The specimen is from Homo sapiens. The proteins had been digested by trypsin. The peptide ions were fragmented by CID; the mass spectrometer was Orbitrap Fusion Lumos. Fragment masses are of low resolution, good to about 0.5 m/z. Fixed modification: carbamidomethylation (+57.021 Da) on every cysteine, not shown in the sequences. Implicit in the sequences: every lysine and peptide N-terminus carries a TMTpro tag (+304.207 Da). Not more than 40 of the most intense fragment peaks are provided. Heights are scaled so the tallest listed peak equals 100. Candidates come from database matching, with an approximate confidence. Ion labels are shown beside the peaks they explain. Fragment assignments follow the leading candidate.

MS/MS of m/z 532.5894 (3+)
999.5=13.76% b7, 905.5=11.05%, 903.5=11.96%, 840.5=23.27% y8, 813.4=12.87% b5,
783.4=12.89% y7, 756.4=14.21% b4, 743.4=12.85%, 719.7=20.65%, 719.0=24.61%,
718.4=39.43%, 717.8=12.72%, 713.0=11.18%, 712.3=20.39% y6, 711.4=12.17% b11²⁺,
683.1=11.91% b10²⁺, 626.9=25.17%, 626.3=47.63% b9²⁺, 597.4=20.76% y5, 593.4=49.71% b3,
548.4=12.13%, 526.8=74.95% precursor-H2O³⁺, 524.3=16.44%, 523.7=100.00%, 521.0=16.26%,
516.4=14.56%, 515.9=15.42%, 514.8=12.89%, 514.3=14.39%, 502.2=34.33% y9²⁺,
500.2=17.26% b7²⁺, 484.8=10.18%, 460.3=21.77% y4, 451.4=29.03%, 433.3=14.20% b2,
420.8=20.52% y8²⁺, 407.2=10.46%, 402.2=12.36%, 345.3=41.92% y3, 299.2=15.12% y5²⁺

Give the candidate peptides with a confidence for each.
{"GACYGADHDLGR": "very high"}

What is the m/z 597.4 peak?
m/z 597.4 is assigned as y5, that is, the last 5 residues (HDLGR), charge 1+.